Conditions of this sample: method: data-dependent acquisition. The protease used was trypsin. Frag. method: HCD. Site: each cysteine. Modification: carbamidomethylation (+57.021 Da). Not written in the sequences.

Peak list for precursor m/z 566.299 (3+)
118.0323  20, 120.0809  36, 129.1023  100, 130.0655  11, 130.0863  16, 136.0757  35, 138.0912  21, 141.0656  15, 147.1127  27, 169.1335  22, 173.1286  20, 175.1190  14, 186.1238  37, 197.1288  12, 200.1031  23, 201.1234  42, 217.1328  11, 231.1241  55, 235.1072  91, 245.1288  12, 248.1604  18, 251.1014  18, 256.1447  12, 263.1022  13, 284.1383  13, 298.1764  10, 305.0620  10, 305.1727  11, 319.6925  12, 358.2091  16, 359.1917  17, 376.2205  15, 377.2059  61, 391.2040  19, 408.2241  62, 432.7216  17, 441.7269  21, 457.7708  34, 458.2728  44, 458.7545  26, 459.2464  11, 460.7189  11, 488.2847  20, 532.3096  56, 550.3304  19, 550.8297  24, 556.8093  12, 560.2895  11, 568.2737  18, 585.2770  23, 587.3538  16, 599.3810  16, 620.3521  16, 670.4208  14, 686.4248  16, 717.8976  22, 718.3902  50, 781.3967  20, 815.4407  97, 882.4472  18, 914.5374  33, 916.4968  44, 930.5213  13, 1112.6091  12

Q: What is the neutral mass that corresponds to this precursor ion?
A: M = (m/z − 1.00728) × 3 = 1695.875 Da.

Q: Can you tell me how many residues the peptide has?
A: 15 residues.

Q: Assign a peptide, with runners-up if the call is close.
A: N[+0.9840]FGKHPVTPWGVQTK (confidence 98%)

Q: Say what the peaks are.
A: 129.1023 is y1-18, 815.4407 is y7, 235.1072 is a2, 408.2241 is y7^2+, 532.3096 is y5, 718.3902 is y6, 916.4968 is y8, 201.1234 is int(VT), 186.1238 is int(GK), 120.0809 is imm(F), 147.1127 is y1, 585.2770 is b5, 169.1335 is int(PV-28), 717.8976 is y13^2+, 441.7269 is b8^2+, 173.1286 is int(VT-28), 781.3967 is b7, 391.2040 is b7^2+, 248.1604 is y2, 882.4472 is b8, 432.7216 is b8-18^2+, 359.1917 is y3-17, 130.0863 is y1-17, 358.2091 is y3-18, 376.2205 is y3, 284.1383 is b5-18^2+, 263.1022 is b2, 556.8093 is y10^2+, 197.1288 is int(PV), 1112.6091 is y10, 560.2895 is p-18^3+, 298.1764 is int(PVT)

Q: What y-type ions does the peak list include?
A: y1, y2, y3, y5, y6, y7, y8, y10 and y13.

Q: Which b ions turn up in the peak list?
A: b2, b5, b7 and b8.